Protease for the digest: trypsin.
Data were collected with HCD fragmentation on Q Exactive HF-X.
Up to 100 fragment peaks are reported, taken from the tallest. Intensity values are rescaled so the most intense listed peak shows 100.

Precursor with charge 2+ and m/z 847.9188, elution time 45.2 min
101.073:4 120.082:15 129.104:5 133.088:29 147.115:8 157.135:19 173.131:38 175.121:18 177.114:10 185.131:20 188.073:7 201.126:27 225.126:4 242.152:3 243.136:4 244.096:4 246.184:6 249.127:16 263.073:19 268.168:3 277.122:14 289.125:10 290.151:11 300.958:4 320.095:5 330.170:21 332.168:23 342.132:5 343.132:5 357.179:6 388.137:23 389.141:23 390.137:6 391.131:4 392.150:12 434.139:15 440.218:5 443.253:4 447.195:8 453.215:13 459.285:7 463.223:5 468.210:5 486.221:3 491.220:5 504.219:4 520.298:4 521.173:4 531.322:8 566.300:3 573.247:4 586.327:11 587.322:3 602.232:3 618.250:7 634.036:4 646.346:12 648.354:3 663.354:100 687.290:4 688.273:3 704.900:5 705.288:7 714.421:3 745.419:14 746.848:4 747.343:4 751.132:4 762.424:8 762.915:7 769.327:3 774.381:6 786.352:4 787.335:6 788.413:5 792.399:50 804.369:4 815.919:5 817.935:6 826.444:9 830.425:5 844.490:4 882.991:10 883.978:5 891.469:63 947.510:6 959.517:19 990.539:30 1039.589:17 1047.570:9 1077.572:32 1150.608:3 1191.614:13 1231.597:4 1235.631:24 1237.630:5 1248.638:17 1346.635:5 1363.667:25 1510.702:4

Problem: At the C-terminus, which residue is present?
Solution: R, that is, arginine.

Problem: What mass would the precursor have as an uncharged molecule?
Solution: Subtract 1.00728 from the m/z and multiply the result by 2: 1693.823 Da.

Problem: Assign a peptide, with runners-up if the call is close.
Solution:
- AIM(+15.99)DGNSVVEPLYDR (near certain, 99%)

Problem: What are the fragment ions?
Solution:
ion	m/z
y1 +R	175.121
y2 +D	290.151
y3 +Y	453.215
y4 +L	566.300
y5 +P	663.354
y6 +E	792.399
y7 +V	891.469
y8 +V	990.539
y9 +S	1077.572
y10 +N	1191.614
y11 +G	1248.638
y12 +D	1363.667
y13 +M(+15.99)	1510.702
b2 +AI	185.131
b3 +M(+15.99)	332.168
b4 +D	447.195
b5 +G	504.219
b8 +NSV	804.369
y6-H2O	774.381
y12-NH3	1346.635
y13-H2O²⁺	746.848
y13-NH3²⁺	747.343
b3-CH4SO	268.168
b5-CH4SO	440.218
b7-H2O	687.290
b7-NH3	688.273
b8-H2O	786.352
b8-NH3	787.335
a2	157.135
precursor-CH4SO²⁺	815.919
M(+15.99)D internal	263.073
M(+15.99)DG internal	320.095
M(+15.99)DGN internal	434.139